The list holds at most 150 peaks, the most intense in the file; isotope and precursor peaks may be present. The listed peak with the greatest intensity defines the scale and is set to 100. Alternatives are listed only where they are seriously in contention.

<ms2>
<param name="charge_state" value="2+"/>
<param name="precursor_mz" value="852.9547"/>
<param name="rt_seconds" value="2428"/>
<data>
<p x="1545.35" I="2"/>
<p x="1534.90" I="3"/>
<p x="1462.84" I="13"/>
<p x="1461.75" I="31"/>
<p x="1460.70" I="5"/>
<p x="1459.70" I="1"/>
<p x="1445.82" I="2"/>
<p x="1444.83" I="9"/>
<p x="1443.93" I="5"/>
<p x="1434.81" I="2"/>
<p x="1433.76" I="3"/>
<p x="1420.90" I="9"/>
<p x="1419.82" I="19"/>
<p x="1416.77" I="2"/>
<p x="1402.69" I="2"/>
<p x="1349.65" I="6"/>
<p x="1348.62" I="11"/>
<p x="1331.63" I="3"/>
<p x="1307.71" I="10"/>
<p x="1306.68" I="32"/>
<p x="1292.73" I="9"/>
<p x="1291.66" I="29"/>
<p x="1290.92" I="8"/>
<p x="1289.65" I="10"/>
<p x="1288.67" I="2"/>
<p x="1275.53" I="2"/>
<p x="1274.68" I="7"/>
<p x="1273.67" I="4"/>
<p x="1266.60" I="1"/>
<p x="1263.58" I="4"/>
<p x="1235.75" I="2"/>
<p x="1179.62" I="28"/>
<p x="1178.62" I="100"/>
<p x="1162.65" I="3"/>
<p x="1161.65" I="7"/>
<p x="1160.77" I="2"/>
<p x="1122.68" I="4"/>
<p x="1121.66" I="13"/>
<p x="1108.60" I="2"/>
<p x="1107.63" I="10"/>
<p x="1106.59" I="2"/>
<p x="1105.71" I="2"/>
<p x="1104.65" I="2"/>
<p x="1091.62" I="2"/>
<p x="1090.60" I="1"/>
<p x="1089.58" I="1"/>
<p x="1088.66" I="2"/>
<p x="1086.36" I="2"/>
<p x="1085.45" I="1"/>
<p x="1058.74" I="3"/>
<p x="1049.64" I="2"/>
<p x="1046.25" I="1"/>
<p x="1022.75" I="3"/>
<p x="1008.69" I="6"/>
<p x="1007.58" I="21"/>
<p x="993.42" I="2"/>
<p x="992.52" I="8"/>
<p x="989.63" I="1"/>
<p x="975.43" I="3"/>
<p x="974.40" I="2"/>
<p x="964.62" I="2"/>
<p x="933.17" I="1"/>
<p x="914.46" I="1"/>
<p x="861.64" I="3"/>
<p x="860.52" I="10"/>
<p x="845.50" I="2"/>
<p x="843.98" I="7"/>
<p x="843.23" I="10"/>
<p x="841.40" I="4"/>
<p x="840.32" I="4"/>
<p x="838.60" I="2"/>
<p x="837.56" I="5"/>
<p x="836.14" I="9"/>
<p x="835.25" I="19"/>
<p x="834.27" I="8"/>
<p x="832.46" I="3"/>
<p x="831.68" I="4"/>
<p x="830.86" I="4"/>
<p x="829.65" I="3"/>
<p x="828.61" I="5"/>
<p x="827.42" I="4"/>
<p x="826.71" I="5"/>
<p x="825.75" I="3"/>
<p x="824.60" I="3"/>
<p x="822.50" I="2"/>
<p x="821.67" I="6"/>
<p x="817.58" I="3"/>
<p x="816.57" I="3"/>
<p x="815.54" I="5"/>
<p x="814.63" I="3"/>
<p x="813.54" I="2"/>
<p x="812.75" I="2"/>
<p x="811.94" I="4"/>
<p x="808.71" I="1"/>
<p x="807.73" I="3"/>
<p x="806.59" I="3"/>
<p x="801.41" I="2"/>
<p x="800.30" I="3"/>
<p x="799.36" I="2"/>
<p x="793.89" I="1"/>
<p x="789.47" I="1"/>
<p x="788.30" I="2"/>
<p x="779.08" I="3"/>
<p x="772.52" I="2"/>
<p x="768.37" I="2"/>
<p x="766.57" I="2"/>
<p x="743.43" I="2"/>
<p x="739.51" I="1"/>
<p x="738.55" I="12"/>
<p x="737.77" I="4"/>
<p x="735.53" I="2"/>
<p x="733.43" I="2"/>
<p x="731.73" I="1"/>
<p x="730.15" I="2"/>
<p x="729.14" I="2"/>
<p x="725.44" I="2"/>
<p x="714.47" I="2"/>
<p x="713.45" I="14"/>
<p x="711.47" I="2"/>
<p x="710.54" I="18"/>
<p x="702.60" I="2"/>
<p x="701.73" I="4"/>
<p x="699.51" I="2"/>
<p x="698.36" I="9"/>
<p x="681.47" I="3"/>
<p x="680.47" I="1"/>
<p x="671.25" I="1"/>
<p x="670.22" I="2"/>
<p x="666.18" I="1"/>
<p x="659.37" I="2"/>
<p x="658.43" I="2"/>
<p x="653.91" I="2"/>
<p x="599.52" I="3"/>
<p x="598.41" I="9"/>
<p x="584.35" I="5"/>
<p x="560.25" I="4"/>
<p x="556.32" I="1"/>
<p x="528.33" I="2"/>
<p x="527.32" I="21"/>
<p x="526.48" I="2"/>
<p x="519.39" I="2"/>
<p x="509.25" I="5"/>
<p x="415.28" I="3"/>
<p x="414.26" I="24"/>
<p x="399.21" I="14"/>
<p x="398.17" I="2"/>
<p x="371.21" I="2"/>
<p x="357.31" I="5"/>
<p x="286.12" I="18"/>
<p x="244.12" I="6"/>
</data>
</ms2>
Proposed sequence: [Carbamidomethyl]-IDLQGNFFDAIGLPK
Conf.: likely, 80%
Peak identities:
y2 244.12
b2 286.12
y3 357.31
a3 371.21
b3 399.21
y4 414.26
y4 isotope 415.28
b4-H2O 509.25
b4 or y5 527.32
b5 584.35
y6 598.41
y6 isotope 599.52
b6-NH3 681.47
b6 698.36
b6 isotope 699.51
y13^2 710.54
y7 713.45
y7 isotope 714.47
b7-H2O 827.42
prec-H2O^2 843.98
y8 860.52
y8 isotope 861.64
b8-H2O 974.40
b8-NH3 975.43
b8 992.52
b8 isotope 993.42
y9 1007.58
y9 isotope 1008.69
b9 1107.63
b9 isotope 1108.60
y10 1121.66
y10 isotope 1122.68
y11 1178.62
y11 isotope 1179.62
b11-H2O 1273.67
b11-NH3 1274.68
b11-NH3 isotope 1275.53
y12-NH3 1289.65
b11 1291.66
b11 isotope 1292.73
y12 1306.68
y12 isotope 1307.71
b12-NH3 1331.63
b12 1348.62
b12 isotope 1349.65
y13 1419.82
y13 isotope 1420.90
a13 1433.76
b13 1461.75
b13 isotope 1462.84
y14 1534.90

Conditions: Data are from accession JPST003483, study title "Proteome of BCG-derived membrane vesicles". The sample originates from Mycobacterium tuberculosis variant bovis BCG. Conditions of this sample: strain: BCG; material: membrane vesicles; extract: SDS-PAGE in-gel tryptic digest. Digestion enzyme: trypsin. What were the spectra measured on? LTQ Orbitrap Velos Pro. Fragment tolerance: 0.5 m/z.